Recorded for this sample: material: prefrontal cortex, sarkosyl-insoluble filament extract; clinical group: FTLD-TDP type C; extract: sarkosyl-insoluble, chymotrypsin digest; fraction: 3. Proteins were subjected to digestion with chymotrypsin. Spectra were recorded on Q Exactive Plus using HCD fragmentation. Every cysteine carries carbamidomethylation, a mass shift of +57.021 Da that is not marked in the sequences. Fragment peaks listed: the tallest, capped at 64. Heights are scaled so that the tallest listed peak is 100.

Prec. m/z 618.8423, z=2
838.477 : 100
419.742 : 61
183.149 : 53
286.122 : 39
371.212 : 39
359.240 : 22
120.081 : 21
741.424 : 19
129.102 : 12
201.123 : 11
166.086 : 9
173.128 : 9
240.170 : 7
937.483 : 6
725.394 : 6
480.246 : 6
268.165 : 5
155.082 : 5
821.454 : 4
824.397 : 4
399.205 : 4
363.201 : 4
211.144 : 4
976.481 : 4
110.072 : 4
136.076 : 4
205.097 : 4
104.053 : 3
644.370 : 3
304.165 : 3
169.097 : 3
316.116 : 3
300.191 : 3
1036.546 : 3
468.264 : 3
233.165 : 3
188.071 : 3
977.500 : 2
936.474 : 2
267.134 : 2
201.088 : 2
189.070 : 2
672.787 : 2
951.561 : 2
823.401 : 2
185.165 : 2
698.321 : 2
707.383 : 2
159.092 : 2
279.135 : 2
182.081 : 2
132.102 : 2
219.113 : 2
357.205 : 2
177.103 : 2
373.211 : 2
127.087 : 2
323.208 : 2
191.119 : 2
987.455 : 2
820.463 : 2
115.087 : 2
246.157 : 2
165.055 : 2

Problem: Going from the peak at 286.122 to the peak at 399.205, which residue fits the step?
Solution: The gap equals 113.083 and corresponds to leucine or isoleucine (L/I), which has a residue mass of 113.084.

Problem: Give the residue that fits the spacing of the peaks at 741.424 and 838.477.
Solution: They sit 97.053 apart, and that matches proline (P) (residue mass 97.053).

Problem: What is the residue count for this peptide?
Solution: 12 residues long.

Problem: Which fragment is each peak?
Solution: 132.10 is y1+ | 359.24 is y3+ | 644.37 is y6+ | 741.42 is y7+ | 371.21 is y7++ | 838.48 is y8+ | 419.74 is y8++ | 951.56 is y9+ | 189.07 is b2+ | 286.12 is b3+ | 399.21 is b4+ | 821.45 is y8-NH3+ | 127.09 is GP-CO internal | 155.08 is GP internal | 169.10 is PA internal | 183.15 is PI-CO internal | 211.14 is PI internal | 268.17 is GPI internal | 480.25 is PPAVN(deam) internal | 104.05 is imm. M

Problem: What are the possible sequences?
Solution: MGPIPPAVN(deam)ARL
Confidence: 98%
Competing matches: none found

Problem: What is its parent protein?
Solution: Glutathione S-transferase kappa 1 (GSTK1, Q9Y2Q3), residues 215 to 226.

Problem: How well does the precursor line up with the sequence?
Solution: The calculated value is m/z 618.8421, and the resulting error is +0.3 ppm.